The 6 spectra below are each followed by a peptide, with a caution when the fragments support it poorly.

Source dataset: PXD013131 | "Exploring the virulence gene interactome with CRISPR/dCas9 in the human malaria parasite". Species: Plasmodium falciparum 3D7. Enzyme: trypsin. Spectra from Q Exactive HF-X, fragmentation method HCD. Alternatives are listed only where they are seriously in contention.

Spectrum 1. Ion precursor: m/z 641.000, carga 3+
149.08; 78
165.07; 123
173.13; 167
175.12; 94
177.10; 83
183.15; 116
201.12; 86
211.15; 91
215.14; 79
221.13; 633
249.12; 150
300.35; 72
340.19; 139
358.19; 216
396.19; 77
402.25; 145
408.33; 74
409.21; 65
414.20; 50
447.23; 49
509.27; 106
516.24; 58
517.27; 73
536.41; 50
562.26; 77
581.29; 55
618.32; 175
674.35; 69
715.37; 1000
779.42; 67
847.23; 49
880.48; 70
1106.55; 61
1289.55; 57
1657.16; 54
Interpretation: EGINIFLDGFVPTDNLR isolated at M+1, confident
Fragment matches:
  175.12 y1
  358.19 y6^2+
  396.19 b4-18
  402.25 y3
  414.20 b4
  509.27 b5-18
  517.27 y4
  618.32 y5
  674.35 b6
  715.37 y6
  1106.55 b10

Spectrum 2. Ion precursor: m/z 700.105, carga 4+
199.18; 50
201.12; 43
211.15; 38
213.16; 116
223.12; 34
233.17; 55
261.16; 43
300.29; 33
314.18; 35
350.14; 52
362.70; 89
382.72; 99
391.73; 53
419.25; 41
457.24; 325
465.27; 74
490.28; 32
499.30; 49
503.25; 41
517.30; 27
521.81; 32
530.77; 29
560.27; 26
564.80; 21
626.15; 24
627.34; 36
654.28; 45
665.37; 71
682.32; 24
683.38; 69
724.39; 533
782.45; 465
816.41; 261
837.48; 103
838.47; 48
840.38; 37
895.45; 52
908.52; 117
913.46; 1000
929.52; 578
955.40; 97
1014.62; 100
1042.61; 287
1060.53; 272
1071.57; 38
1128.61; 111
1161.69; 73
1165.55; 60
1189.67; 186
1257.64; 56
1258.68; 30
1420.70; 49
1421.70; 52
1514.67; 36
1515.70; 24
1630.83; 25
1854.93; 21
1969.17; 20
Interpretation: VLDSGDGVSHTVPIYEGYALPHAIMR, probable
Fragment matches:
  213.16 b2
  314.18 y5^2+
  350.14 internal YEG
  362.70 y6^2+
  419.25 y3
  490.28 y4
  503.25 internal PIYE
  564.80 y10^2+
  627.34 y5
  724.39 y6
  837.48 y7
  908.52 y8
  1071.57 y9
  1128.61 y10
  1257.64 y11
  1420.70 y12
  1421.70 y12 isotope
  1630.83 y14

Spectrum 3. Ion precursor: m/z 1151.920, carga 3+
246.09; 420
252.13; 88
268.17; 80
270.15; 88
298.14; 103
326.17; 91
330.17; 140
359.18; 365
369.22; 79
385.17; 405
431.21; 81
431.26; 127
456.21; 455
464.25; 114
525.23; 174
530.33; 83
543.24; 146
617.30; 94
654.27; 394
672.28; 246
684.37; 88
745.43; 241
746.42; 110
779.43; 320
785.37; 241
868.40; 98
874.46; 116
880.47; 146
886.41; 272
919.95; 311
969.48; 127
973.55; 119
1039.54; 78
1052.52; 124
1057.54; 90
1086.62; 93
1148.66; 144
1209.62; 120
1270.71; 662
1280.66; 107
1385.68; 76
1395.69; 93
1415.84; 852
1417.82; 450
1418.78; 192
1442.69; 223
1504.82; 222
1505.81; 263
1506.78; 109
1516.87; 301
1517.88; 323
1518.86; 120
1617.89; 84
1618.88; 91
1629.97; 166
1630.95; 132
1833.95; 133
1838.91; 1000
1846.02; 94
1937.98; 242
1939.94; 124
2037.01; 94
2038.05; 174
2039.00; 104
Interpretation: NMITGTSQADVALLVVPAEVGGFEGAFSKEGQTK isolated at M+2, possible
Fragment matches:
  246.09 b2
  268.17 internal VPA
  298.14 internal PAE
  359.18 b3
  886.41 b9-18
  919.95 y18^2+
  969.48 y19^2+
  1052.52 y10
  1385.68 y13
  1442.69 y14
  1838.91 y18
  1937.98 y19
  2037.01 y20

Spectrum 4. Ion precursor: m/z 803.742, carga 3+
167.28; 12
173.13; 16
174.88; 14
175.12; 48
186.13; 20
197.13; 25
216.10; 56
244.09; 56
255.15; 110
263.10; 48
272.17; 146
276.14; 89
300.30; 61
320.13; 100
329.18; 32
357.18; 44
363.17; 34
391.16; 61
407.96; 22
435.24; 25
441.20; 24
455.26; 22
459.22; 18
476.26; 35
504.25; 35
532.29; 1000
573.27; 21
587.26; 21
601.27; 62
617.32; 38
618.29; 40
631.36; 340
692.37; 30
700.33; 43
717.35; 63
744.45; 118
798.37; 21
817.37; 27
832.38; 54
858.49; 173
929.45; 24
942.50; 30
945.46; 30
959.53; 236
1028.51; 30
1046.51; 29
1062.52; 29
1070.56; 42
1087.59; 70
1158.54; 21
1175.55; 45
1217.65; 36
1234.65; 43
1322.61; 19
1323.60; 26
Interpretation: unknown

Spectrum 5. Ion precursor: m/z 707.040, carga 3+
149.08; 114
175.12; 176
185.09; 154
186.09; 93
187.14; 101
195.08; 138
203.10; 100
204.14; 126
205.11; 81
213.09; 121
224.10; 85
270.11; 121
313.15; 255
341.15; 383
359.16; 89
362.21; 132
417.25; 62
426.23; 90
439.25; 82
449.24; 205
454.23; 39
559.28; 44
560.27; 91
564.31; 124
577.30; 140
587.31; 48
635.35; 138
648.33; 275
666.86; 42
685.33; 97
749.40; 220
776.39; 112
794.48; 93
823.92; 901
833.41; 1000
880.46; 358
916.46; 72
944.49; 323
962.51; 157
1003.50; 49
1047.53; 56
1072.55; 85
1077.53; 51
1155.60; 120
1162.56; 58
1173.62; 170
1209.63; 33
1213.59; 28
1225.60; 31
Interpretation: GIKPILN[+0.9840]GYDTIGQAQSGTGK, probable
Fragment matches:
  204.14 y2
  362.21 y4
  439.25 internal PILN[+0.9840]
  449.24 y5
  559.28 y6-18
  560.27 y6-17
  577.30 y6
  587.31 b11^2+
  635.35 b12-17^2+
  648.33 y7
  776.39 y8
  794.48 b8
  833.41 y9
  1047.53 y11
  1072.55 b10
  1155.60 b11-18
  1162.56 y12
  1173.62 b11

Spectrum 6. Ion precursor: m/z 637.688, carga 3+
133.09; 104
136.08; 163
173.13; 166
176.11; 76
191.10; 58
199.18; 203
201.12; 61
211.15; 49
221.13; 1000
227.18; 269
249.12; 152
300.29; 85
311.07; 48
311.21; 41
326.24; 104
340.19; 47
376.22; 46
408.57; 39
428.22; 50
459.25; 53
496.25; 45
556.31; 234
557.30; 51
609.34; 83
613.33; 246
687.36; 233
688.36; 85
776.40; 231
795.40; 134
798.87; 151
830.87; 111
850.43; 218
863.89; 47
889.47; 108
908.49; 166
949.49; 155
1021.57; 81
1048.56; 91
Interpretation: IGIEPPMGILIYGPPGTGK isolated at M+1, probable
Fragment matches:
  136.08 imm(Y)
  199.18 internal IL-28
  221.13 y5-18^2+
  227.18 internal IL
  459.25 y5
  496.25 internal PPMGI
  556.31 y6
  609.34 internal PPMGIL
  613.33 y7
  776.40 y8
  795.40 b8
  889.47 y9
  908.49 b9
  1021.57 b10